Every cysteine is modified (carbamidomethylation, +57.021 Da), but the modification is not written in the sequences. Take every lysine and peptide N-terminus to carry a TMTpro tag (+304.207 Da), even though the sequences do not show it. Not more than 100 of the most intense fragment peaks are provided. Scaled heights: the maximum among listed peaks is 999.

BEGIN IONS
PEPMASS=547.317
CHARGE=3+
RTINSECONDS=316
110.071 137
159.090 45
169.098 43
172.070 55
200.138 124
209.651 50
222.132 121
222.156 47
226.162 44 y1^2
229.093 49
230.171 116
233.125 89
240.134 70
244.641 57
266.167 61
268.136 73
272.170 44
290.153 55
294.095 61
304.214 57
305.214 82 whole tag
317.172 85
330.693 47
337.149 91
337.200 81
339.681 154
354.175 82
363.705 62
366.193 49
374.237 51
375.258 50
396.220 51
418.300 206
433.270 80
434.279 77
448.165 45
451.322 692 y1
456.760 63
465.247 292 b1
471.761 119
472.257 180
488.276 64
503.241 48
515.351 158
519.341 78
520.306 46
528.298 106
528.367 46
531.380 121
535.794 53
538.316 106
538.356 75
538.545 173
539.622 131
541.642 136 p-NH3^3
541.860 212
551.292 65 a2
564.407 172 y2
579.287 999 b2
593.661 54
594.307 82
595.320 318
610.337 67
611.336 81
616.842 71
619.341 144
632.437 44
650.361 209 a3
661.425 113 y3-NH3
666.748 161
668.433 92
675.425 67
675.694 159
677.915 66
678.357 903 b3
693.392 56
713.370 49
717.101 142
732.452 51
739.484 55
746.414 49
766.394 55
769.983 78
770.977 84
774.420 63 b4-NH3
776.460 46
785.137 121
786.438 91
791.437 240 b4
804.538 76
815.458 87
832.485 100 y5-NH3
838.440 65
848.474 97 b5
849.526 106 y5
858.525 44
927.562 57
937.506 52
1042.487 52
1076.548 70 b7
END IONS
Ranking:
  CNVLGNNLK, firm, 99%
Modified residues: only the fixed ones; Bonds covered: 7 of 8; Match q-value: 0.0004; Source protein: Dystonin (DST, Q03001); Position in protein: 4032-4040; Taxon: Homo sapiens; Neutral mass: 1638.929 Da

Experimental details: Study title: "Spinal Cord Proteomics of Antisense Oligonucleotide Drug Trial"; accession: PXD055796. The biological source of the sample is Homo sapiens. Recorded for this sample: run type: fraction series; material: spinal cord tissue; extract: high-pH reversed-phase peptide fraction; fraction: 23. Peptides were produced with trypsin as the protease. MS/MS on Orbitrap Astral, fragmentation by HCD.